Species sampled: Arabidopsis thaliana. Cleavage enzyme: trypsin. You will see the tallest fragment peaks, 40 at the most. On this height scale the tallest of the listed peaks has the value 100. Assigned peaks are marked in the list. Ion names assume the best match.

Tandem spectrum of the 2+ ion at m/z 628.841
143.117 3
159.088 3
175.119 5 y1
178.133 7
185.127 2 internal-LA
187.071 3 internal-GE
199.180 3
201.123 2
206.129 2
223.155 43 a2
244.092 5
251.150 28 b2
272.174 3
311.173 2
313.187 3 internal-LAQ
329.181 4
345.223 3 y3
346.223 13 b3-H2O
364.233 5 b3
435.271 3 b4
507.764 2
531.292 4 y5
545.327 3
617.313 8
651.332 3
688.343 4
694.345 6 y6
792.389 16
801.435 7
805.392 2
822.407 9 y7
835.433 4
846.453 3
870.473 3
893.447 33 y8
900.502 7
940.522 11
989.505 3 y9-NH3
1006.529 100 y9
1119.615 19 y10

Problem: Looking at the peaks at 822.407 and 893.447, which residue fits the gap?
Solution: The separation is 71.040, consistent with alanine (A) at residue mass 71.037.

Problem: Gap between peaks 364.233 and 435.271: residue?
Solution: The two peaks differ by 71.038; this matches alanine (A), residue mass 71.037.

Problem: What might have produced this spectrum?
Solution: HILAQYGELGR
Est. probability: 99%
Close rivals: n/a

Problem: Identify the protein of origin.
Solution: (thale cress) hypothetical protein (AT9943_LOCUS13796, A0A7G2ERR2), residues 167 to 177; it is shared, with other genes numbering 3.

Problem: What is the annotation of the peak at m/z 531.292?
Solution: You are looking at y5 at m/z 531.292, which corresponds to the last 5 residues (GELGR), charge 1+.

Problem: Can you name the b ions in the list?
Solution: b2, b3 and b4.